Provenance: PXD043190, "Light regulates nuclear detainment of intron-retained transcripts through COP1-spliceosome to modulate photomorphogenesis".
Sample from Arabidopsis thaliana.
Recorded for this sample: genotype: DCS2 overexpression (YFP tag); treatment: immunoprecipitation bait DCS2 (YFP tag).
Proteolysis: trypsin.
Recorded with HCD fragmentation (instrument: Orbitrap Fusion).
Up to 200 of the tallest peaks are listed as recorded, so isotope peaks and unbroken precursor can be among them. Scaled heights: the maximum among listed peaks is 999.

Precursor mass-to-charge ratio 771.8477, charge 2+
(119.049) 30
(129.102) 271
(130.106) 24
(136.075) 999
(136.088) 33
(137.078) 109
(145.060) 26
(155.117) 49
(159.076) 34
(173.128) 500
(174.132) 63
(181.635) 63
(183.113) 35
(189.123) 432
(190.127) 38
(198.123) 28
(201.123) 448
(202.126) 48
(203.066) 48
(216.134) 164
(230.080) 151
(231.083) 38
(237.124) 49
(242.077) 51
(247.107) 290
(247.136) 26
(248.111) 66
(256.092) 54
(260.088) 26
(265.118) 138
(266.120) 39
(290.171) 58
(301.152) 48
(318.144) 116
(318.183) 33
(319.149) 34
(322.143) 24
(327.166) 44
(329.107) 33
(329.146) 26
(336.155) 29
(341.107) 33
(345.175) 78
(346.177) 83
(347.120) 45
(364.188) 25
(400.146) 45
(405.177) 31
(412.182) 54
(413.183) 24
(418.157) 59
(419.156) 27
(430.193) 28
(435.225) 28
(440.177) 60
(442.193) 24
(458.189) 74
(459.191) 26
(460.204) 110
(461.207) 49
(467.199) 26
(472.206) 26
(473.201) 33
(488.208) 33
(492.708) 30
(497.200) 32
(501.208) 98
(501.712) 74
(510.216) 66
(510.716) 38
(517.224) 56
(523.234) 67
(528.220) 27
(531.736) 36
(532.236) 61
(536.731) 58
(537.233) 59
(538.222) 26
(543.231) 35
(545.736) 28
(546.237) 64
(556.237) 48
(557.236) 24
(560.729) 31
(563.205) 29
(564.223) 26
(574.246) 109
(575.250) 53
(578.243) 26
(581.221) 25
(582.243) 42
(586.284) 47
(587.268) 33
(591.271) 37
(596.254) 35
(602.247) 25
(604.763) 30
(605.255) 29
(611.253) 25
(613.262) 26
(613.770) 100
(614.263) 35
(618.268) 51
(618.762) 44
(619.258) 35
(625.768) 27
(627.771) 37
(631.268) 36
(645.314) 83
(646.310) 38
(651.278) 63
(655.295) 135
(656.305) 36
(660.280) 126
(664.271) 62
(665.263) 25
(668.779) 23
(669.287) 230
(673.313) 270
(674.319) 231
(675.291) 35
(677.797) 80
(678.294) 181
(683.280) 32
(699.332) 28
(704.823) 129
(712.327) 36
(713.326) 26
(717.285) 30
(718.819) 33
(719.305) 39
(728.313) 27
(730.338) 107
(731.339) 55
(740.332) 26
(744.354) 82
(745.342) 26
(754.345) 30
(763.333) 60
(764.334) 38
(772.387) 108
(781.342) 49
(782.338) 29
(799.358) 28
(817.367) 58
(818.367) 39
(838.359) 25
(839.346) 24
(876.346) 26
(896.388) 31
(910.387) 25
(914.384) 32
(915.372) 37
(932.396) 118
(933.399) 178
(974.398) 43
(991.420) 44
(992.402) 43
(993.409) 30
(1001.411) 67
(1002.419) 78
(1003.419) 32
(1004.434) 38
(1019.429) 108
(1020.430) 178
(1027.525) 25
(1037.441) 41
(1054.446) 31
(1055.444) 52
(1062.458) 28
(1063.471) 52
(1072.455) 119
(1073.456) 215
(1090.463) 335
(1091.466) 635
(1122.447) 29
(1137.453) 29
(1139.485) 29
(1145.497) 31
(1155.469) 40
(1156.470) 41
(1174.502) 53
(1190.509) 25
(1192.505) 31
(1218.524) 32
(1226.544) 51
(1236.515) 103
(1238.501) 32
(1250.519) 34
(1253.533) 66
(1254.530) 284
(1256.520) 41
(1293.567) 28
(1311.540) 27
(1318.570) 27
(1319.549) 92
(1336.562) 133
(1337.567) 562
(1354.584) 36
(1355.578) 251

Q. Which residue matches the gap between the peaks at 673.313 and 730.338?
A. A difference of 57.025 is observed; it matches glycine (G), residue mass 57.021.

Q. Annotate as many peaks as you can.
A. 189.123 = y2, 290.171 = y3, 216.134 = b2, 345.175 = b3, 460.204 = b4, 517.224 = b5, 574.246 = b6, 673.313 = b7, 730.338 = b8, 817.367 = b9, 932.396 = b10, 1019.429 = b11, 510.216 = b11^2, 1090.463 = b12, 545.736 = b12^2, 1253.533 = b13, 1354.584 = b14, 677.797 = b14^2, 435.225 = y4-H2O, 198.123 = b2-H2O, 327.166 = b3-H2O, 442.193 = b4-H2O, 556.237 = b6-H2O, 712.327 = b8-H2O, 799.358 = b9-H2O, 914.384 = b10-H2O, 915.372 = b10-NH3, 458.189 = b10-NH3^2, 1001.411 = b11-H2O, 501.208 = b11-H2O^2, 1072.455 = b12-H2O, 536.731 = b12-H2O^2, 1236.515 = b13-NH3, 618.268 = b13-H2O^2, 1336.562 = b14-H2O, 668.779 = b14-H2O^2, 718.819 = b15-NH3^2, 763.333 = p-NH3^2, 145.060 = int GS, 159.076 = int SA, 173.128 = int TV-CO, 183.113 = int TV-H2O, 201.123 = int TV, 203.066 = int SD, 237.124 = int YT-CO, 242.077 = int GSD-H2O, 247.107 = int YT-H2O, 260.088 = int GSD, 265.118 = int YT, 301.152 = int GVGS, 318.144 = int AYT-H2O, 329.146 = int DGGV, 336.155 = int AYT, 346.177 = int YTV-H2O, 347.120 = int GSDS, 364.188 = int YTV, 430.193 = int KEDG, 136.075 = imm. Y, 137.078 = imm. Y isotope, 174.132 = int TV-CO isotope, 190.127 = y2 isotope, 202.126 = int TV isotope, 248.111 = int YT-H2O isotope, 266.120 = int YT isotope, 319.149 = int AYT-H2O isotope, 461.207 = b4 isotope, 501.712 = b11-H2O^2 isotope, 510.716 = b11^2 isotope, 537.233 = b12-H2O^2 isotope, 557.236 = b6-H2O isotope, 575.250 = b6 isotope, 674.319 = b7 isotope, 713.326 = b8-H2O isotope, 731.339 = b8 isotope, 818.367 = b9 isotope, 1002.419 = b11-H2O isotope, 1003.419 = b11-H2O 2nd isotope

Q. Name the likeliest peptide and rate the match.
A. SKEDGGVGSDSAYTVA
Confidence: 0.99